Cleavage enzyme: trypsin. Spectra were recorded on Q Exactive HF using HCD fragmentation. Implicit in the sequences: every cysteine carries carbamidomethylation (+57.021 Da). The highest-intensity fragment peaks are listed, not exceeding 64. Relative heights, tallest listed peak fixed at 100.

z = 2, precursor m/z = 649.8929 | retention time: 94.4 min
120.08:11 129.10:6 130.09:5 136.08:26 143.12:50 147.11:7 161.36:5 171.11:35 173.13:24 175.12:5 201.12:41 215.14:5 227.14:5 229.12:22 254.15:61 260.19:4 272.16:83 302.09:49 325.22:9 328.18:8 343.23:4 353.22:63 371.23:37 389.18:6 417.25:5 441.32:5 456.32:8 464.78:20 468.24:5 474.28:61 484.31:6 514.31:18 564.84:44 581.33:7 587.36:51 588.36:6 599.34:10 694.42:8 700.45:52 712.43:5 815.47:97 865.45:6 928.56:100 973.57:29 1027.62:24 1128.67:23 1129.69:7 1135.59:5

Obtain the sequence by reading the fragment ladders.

The neutral mass calculated from the precursor m/z 649.8929 and charge 2+ is 1297.771 Da.

y ions in order from the C-terminus, measured from water plus a proton (19.018):
y1 147.11: +128.09 = K
y3 417.25: +270.14 = possibly N + R
y4 474.28: +57.03 = G
y5 587.36: +113.08 = L/I
y6 700.45: +113.09 = L/I
y7 815.47: +115.02 = D
y8 928.56: +113.09 = L/I
y9 1027.62: +99.06 = V
y10 1128.67: +101.05 = T
Step from the final y ion to the whole peptide (MH+): 170.11 = possibly A + V, or G + L/I

b ladder, starting at 1.007 for a proton, read from the N-terminus:
b2 171.11: +170.10 = possibly A + V, or G + L/I
b3 272.16: +101.05 = T
b4 371.23: +99.07 = V
b5 484.31: +113.08 = L/I
b6 599.34: +115.03 = D
b7 712.43: +113.09 = L/I

From these steps alone: (170.10 Da)TVLDLLG(270.14 Da)K. I and L are not distinguished.

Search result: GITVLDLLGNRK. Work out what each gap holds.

- GI: calculated 170.106, observed 170.10
- NR: calculated 270.144, observed 270.14
Its calculated mass is 1297.772 Da, and the precursor gives 1297.771.

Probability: 99%
Ions assigned:
147.11  y1
417.25  y3
474.28  y4
587.36  y5
700.45  y6
815.47  y7
928.56  y8
464.78  y8(2+)
1027.62  y9
514.31  y9(2+)
1128.67  y10
564.84  y10(2+)
171.11  b2
272.16  b3
371.23  b4
484.31  b5
599.34  b6
712.43  b7
129.10  y1-H2O
130.09  y1-NH3
254.15  b3-H2O
353.22  b4-H2O
581.33  b6-H2O
694.42  b7-H2O
143.12  a2
343.23  a4
456.32  a5
173.13  internal TV-CO
201.12  internal TV
215.14  internal IT
229.12  internal LD
328.18  internal VLD